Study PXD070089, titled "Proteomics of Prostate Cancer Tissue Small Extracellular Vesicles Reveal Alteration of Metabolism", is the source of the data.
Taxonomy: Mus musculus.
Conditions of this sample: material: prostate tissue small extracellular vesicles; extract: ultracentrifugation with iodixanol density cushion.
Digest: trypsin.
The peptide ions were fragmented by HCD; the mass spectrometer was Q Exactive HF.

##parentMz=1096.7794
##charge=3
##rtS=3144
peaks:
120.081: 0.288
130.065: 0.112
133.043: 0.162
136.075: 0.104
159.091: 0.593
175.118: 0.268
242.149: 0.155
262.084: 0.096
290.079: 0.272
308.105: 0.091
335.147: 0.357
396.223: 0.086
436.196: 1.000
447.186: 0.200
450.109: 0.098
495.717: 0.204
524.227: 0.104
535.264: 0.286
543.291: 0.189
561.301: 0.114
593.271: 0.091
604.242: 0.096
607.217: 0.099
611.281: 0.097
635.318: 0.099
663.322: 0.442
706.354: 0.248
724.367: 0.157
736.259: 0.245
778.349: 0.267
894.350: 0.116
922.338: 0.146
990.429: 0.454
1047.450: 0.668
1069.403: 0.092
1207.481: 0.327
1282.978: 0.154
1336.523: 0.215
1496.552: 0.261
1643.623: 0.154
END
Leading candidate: ALGATFYPGYEC[Carbamidomethyl]EWFC[Carbamidomethyl]EC[Carbamidomethyl]GPDDQVTC[Carbamidomethyl]R
Estimated confidence: 99%
Chemical formula: C142H198N36O47S4
Calculated mass: 3287.3093 Da
Mass error: +2.2 ppm
Intensity explained: 92%
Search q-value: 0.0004
Protein: Mucin-2 (Fcgbpl1, E9PVG8)
Location: 1979-2005
Residues the ladder does not order: A1-G3, A4-F6, P8-W14
Matched peaks:
- imm(F), 120.08
- imm(C(cam)), 133.04
- imm(Y), 136.08
- imm(W), 159.09
- y1+, 175.12
- b3+, 242.15
- int. TC[Carbamidomethyl], 262.08
- int. EC[Carbamidomethyl], 290.08
- int. FC[Carbamidomethyl], 308.11
- y2+, 335.15
- b5-H2O+, 396.22
- y3+, 436.20
- y7++, 447.19
- int. C[Carbamidomethyl]EC[Carbamidomethyl], 450.11
- y8++, 495.72
- y9++, 524.23
- y4+, 535.26
- b6-H2O+, 543.29
- b6+, 561.30
- y10++, 604.24
- int. PGYEC[Carbamidomethyl], 607.22
- y5+, 663.32
- b7-H2O+, 706.35
- b7+, 724.37
- int. PGYEC[Carbamidomethyl]E, 736.26
- y6+, 778.35
- y8+, 990.43
- y9+, 1047.45
- y10+, 1207.48
- y20++, 1282.98
- y11+, 1336.52
- y12+, 1496.55
- y13+, 1643.62